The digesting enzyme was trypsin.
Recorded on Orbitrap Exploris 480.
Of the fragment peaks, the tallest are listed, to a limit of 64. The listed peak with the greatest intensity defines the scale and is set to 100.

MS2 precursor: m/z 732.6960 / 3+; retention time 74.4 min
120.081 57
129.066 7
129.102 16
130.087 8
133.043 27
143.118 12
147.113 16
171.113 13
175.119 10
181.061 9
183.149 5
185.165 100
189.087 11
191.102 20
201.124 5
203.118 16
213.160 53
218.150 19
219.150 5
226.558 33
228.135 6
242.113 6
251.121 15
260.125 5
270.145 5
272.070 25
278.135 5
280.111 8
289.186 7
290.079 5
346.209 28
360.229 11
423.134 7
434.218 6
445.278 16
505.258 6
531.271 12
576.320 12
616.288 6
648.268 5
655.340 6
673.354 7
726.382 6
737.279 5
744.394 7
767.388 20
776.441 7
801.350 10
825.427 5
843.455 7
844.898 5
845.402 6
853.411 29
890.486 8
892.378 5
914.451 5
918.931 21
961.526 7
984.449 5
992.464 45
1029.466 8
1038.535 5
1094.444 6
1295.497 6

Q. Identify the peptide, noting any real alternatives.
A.
- LVFMGDGRNNMANSLMVGAAK: almost certain

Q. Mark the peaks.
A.
- 120.08: F immonium
- 129.07: int(GA)
- 129.10: y1-18
- 130.09: y1-17
- 147.11: y1
- 185.17: a2
- 201.12: y2-17
- 213.16: b2
- 218.15: y2
- 228.14: int(VGA)
- 289.19: y3
- 346.21: y4
- 360.23: b3
- 445.28: y5
- 576.32: y6
- 767.39: y15^2
- 776.44: y8
- 844.90: y17-17^2
- 845.40: y17-17^2 isotope
- 853.41: y17^2
- 890.49: y9
- 918.93: y18^2
- 961.53: y10
- 992.46: y19^2

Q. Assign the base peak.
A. The identity of the m/z 185.165 peak is a2: the first 2 residues (LV), charge 1+, minus CO.

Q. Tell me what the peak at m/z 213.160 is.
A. The ion observed at m/z 213.160 is b2. It represents the first 2 residues (LV), charge 1+.

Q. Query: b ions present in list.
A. b2 and b3.

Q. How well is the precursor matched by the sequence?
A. By calculation the m/z is 732.6956, which means an error of +0.6 ppm.